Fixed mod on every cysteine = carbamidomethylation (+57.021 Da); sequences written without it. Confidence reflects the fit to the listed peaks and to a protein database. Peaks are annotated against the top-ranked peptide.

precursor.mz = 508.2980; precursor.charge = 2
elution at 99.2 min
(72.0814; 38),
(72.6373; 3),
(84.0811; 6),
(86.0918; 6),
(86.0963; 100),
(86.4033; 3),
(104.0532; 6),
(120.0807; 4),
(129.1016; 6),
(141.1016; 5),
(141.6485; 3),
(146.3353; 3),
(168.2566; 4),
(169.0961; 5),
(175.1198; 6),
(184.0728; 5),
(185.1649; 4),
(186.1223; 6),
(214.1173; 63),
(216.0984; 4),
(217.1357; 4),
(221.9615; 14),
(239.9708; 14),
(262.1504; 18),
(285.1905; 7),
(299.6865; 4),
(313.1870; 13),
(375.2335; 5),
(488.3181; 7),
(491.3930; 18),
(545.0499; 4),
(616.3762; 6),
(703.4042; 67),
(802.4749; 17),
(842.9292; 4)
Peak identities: y1 +R at 175.12 | y2 +S at 262.15 | y3 +I at 375.23 | y6 +TLN at 703.40 | y7 +V at 802.47 | b2 +NV at 214.12 | b3 +V at 313.19 | a2 at 186.12 | a3 at 285.19 | imm. V at 72.08 | imm. L/I at 86.10
Best hit: NVVTLNISR
Match confidence: very likely, 95%
Other contenders: none
Molecular formula: C43H78N14O14
Precursor mass error: -0.7 ppm
Intensity explained: 71%
Backbone bonds with an ion: 5 of 8
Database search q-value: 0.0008
From protein: Transcriptional activator/repressor GIS1 (GIS1, Q03833)
Location: 683-691
Taxon: Saccharomyces cerevisiae
Neutral mass: 1014.581 Da

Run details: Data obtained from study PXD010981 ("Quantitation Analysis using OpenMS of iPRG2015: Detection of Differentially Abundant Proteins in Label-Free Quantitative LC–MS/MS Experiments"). Species sampled: Saccharomyces cerevisiae. Experimental condition: strain: S288c (ATCC 204508); material: tryptic digest of whole cells with spiked-in protein digests; spike-in mixture: sample 1. Digestion enzyme: trypsin. Instrument used: Q Exactive. Fragmentation used: HCD.